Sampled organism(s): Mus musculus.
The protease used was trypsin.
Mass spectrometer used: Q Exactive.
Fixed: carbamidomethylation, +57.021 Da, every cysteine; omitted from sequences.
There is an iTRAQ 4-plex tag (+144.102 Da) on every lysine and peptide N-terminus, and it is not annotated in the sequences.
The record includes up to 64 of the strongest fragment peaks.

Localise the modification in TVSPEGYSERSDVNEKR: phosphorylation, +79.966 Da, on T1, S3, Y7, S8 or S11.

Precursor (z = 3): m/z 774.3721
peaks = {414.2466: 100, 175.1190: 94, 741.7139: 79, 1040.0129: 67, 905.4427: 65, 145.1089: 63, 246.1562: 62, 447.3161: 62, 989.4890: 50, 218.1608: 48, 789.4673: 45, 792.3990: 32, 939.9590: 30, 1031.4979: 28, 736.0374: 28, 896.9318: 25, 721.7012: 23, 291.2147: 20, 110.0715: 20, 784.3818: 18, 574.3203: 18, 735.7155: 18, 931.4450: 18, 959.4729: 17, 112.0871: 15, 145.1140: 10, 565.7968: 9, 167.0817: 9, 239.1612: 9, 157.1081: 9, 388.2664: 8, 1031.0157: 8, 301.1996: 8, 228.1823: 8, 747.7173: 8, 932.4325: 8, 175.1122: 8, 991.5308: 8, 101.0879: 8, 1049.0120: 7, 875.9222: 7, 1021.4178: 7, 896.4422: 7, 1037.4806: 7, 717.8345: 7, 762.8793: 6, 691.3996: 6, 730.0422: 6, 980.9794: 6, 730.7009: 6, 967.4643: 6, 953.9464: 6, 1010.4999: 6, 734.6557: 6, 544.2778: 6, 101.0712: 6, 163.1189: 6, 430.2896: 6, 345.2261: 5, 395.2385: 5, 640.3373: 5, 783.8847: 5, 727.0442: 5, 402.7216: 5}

Putting the modification on S3 matches b1 at 246.1562 and b2 at 345.2261; putting it on T1 does not. The modification must be on S3, not on Y7, to fit y12++ at 792.3990 and y14++ at 905.4427. Compatible with y12++ at 792.3990 and y14++ at 905.4427: S3. Not compatible: S8. The modification is assigned to S3: TVS(ph)PEGYSERSDVNEKR.

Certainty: very strong, 99%
Marked peaks:
ion	m/z
imm R-NH3	112.09
intact tag	145.11
y1-H2O	157.11
y1	175.12
a1	218.16
b1	246.16
b2	345.23
y5++	395.24
b3-H3PO4	414.25
y2-NH3	430.29
y2	447.32
y8++	574.32
b5-H3PO4	640.34
b12-H3PO4++	717.83
precursor-H3PO4+++	741.71
y12-NH3++	783.88
y5	789.47
y12++	792.40
y14-H2O++	896.44
y14-NH3++	896.93
y14++	905.44
y15-H3PO4++	939.96
y16-H3PO4++	989.49
y7	991.53